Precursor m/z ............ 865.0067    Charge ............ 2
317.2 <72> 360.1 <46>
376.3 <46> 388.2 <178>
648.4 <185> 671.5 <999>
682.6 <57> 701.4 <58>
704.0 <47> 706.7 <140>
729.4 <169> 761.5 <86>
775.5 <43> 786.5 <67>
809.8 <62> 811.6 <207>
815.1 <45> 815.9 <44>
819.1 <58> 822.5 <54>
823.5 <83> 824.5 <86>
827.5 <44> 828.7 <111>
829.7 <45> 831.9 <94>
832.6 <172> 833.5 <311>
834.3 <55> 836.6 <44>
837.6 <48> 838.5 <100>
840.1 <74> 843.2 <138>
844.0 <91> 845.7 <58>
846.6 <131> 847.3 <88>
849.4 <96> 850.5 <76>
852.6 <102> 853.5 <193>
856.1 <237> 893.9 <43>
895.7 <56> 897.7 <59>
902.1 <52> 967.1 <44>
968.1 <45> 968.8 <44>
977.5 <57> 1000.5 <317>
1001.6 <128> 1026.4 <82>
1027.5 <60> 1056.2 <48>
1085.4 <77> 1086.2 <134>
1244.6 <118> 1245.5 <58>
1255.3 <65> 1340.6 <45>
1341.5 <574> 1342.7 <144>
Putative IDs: {"(tmt)-SAPPFPAAIGSQK(tmt)": "99%"}
Error: +0.7 ppm
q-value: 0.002
Neutral mass: 1727.999 Da
Termini: one end was not made by the enzyme
Fragment annotation:
y1: 376.3
y4: 648.4
y5: 761.5
y6: 832.6
y8: 1000.5
y10: 1244.6
y11: 1341.5
y11^2+: 671.5
b1: 317.2
b2: 388.2
b5: 729.4
a2: 360.1
a5: 701.4
prec-18^2+: 856.1
y8 13C: 1001.6
y10 13C: 1245.5
y11 13C: 1342.7

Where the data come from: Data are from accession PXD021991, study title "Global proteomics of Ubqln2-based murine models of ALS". The study's record names Homo sapiens and Mus musculus. Digestion of the proteins employed trypsin. Fragmentation = CID. MS2 resolution: low (0.5 m/z tolerance).